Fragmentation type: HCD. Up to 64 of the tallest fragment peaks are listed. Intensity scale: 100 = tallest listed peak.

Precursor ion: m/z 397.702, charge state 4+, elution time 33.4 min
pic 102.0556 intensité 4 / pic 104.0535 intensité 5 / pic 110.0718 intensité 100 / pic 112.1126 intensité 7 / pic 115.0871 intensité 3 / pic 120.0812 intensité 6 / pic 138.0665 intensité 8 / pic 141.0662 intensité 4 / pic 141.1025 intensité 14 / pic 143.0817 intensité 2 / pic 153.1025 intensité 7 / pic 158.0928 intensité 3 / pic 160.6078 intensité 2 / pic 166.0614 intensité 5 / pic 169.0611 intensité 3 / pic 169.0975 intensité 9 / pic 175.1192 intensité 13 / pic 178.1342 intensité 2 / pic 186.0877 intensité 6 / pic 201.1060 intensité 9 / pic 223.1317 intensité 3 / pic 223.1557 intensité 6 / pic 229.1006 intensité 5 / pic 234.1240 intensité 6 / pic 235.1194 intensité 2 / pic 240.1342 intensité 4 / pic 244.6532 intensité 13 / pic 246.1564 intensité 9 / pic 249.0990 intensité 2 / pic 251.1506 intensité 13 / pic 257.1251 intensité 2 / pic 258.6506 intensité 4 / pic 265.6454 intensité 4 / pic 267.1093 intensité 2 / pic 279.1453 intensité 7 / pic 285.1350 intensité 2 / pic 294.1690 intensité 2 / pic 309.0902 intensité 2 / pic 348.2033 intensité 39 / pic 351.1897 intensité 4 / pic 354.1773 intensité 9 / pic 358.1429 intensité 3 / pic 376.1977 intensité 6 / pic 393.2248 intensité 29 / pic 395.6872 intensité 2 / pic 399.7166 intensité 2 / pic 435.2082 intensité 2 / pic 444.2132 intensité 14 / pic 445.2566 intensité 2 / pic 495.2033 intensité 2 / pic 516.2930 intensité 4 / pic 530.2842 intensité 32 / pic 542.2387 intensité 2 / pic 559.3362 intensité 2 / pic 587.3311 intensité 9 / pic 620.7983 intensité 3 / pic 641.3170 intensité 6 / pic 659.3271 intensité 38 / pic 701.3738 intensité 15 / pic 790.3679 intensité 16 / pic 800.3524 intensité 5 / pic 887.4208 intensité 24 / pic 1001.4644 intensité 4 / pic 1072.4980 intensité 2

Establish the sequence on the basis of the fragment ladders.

With a charge of 4+, the precursor at m/z 397.702 amounts to 1586.779 Da as a neutral molecule.

The y series is read from the C-terminus and starts from water plus a proton (19.018):
y1 175.1192: +156.1014 = R
y2 246.1564: +71.0372 = A
y3 393.2248: +147.0684 = F
y4 530.2842: +137.0594 = H
y5 659.3271: +129.0429 = E
y6 790.3679: +131.0408 = M
y7 887.4208: +97.0529 = P
y8 1001.4644: +114.0436 = N
y9 1072.4980: +71.0336 = A
Spacing between the final y ion and MH+: 515.29 = a gap, not read here

Here is the b series, read from the N-terminus and starting from a proton (1.007):
b? 348.2033: +347.1960 = a gap, not read here
b? 445.2566: +97.0533 = P
b? 516.2930: +71.0364 = A
b? 587.3311: +71.0381 = A
b? 701.3738: +114.0427 = N

That gives [347.1960 Da]PAANPMEHFAR; these steps do not settle the rest.

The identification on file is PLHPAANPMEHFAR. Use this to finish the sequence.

347.1960 Da is PLH, whose residues add up to 347.196.
Peptide mass: 1586.778 Da (calculated).

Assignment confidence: near certain, 99%
Ion assignments:
m/z 175.1192: y1
m/z 246.1564: y2
m/z 393.2248: y3
m/z 530.2842: y4
m/z 265.6454: y4++
m/z 659.3271: y5
m/z 790.3679: y6
m/z 395.6872: y6++
m/z 887.4208: y7
m/z 444.2132: y7++
m/z 1001.4644: y8
m/z 1072.4980: y9
m/z 620.7983: y11++
m/z 348.2033: b3
m/z 445.2566: b4
m/z 223.1317: b4++
m/z 516.2930: b5
m/z 258.6506: b5++
m/z 587.3311: b6
m/z 294.1690: b6++
m/z 701.3738: b7
m/z 351.1897: b7++
m/z 399.7166: b8++
m/z 158.0928: y1-NH3
m/z 376.1977: y3-NH3
m/z 641.3170: y5-H2O
m/z 435.2082: y7-H2O++
m/z 559.3362: a6
m/z 115.0871: internal-AA-CO
m/z 141.1025: internal-PA-CO
m/z 143.0817: internal-AA
m/z 169.0975: internal-PA
m/z 186.0877: internal-AN
m/z 201.1060: internal-PM-CO
m/z 223.1557: internal-LH-CO
m/z 229.1006: internal-PM
m/z 235.1194: internal-HP
m/z 240.1342: internal-PAA
m/z 249.0990: internal-EH-H2O
m/z 251.1506: internal-LH
m/z 257.1251: internal-AAN
m/z 267.1093: internal-EH
m/z 285.1350: internal-HF
m/z 354.1773: internal-PAAN
m/z 358.1429: internal-PME
m/z 495.2033: internal-PMEH
m/z 102.0556: immonium E
m/z 104.0535: immonium M
m/z 110.0718: immonium H
m/z 120.0812: immonium F